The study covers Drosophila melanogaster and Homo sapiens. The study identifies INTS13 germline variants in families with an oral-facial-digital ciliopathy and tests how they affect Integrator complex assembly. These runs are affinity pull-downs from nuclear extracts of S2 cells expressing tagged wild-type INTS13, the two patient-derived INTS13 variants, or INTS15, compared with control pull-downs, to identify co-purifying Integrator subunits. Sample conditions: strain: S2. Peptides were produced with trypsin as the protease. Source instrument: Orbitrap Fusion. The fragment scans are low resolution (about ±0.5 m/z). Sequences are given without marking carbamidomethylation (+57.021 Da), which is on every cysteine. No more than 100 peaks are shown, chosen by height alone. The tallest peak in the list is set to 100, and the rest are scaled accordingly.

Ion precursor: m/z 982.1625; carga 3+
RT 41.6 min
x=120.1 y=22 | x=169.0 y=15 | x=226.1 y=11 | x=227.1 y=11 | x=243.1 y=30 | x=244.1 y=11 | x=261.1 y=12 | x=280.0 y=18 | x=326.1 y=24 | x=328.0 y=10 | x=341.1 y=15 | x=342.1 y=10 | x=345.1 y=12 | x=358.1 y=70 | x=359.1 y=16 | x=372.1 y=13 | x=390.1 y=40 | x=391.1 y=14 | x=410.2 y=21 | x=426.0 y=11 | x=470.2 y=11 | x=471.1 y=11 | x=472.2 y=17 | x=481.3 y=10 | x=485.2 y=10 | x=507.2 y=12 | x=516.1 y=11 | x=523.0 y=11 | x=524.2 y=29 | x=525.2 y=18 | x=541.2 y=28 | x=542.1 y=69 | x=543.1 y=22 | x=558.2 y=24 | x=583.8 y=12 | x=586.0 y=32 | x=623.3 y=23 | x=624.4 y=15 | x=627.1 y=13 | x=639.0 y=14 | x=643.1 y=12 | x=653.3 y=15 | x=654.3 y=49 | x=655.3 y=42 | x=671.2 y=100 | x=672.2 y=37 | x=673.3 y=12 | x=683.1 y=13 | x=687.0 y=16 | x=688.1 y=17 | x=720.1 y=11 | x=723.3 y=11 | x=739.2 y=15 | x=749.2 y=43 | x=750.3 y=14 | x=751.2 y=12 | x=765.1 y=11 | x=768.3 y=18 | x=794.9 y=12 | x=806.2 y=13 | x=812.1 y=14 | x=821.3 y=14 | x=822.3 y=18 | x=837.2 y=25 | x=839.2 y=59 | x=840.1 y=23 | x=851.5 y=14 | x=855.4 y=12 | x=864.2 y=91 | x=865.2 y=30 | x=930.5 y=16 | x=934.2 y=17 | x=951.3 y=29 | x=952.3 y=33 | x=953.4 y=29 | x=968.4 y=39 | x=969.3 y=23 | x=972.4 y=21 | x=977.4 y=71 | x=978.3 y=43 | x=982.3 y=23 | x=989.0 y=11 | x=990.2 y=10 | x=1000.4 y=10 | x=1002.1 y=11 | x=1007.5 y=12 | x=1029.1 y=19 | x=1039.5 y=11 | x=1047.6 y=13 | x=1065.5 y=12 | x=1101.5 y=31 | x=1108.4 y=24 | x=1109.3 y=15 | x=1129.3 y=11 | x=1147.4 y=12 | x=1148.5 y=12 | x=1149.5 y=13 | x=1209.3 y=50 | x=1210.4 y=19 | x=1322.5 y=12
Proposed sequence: QNFPALPSLPLDTDLITMLDYNNPNK, probability 99%
Monoisotopic mass: 2943.4688 Da
Observed mass: 2943.466 Da
Order not shown by the fragments: Q1-F3, P4-A5, L11-L15, N25-K26
Annotated peaks: 671.2 -> b6, 864.2 -> y7, 977.4 -> y8, 358.1 -> y3, 1209.3 -> y10, 654.3 -> b6-NH3, 749.2 -> y6, 978.3 -> y8 M+1, 390.1 -> b3, 968.4 -> b9, 672.2 -> b6 M+1, 586.0 -> y5, 243.1 -> b2 or y2-H2O, 865.2 -> y7 M+1, 541.2 -> b5-NH3, 558.2 -> b5, 1108.4 -> y9, 969.3 -> b9 M+1, 120.1 -> imm(F), 1210.4 -> y10 M+1, 768.3 -> b7, 472.2 -> y4, 359.1 -> y3 M+1, 653.3 -> b6-H2O, 1109.3 -> y9 M+1, 341.1 -> y3-NH3, 391.1 -> b3 M+1, 812.1 -> b15++, 372.1 -> b3-H2O, 855.4 -> b8, 261.1 -> y2, 1065.5 -> b10, 1322.5 -> y11, 989.0 -> y17++